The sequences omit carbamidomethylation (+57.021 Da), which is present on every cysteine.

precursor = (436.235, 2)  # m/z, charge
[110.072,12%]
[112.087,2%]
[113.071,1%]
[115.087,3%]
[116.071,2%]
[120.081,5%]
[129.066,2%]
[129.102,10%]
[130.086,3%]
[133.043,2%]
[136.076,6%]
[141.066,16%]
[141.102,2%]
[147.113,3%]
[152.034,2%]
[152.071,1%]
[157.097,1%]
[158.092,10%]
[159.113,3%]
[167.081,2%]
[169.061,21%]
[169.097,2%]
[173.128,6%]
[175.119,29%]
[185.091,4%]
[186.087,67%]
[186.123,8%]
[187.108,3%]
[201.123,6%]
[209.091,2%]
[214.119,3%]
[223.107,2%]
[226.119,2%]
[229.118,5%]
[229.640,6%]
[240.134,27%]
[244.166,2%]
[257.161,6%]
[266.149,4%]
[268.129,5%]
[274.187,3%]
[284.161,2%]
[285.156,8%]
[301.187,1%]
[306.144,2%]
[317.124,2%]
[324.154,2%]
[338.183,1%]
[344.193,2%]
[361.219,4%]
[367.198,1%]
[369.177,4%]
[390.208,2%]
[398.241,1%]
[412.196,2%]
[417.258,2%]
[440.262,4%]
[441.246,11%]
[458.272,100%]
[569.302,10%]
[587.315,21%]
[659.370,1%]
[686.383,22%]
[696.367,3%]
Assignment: ANVEPSVR
Match probability: 99%
Molecular formula: C36H62N12O13; Calculated monoisotopic mass: 870.4559 Da; Matched intensity: 73%
Peak assignments: 458.272 = y4, 186.087 = b2, 175.119 = y1, 686.383 = y6, 587.315 = y5, 169.061 = b2-NH3, 441.246 = y4-NH3, 569.302 = y5-H2O, 158.092 = a2, 186.123 = int. NV-CO, 285.156 = b3, 201.123 = int. VE-CO, 229.640 = y4++, 257.161 = a3, 268.129 = b3-NH3, 229.118 = int. VE, 361.219 = y3, 440.262 = y4-H2O, 185.091 = int. PS, 266.149 = int. PSV-H2O, 214.119 = int. NV, 159.113 = int. SV-CO, 187.108 = int. SV, 274.187 = y2, 169.097 = int. SV-H2O, 167.081 = int. PS-H2O, 344.193 = y3-NH3, 112.087 = imm(R-NH3), 284.161 = int. PSV, 157.097 = int. PS-CO

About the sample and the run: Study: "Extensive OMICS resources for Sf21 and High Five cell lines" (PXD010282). The study covers Spodoptera frugiperda and Trichoplusia ni. Conditions of this sample: strain: Sf21; material: cells; extract: tryptic peptides, high pH reversed-phase prefractionated; method: MaxQuant Andromeda peak list, HCD FTMS. Proteolytic enzyme: trypsin. Multiply charged fragments may be listed at their singly charged m/z, since the data were charge-deconvoluted.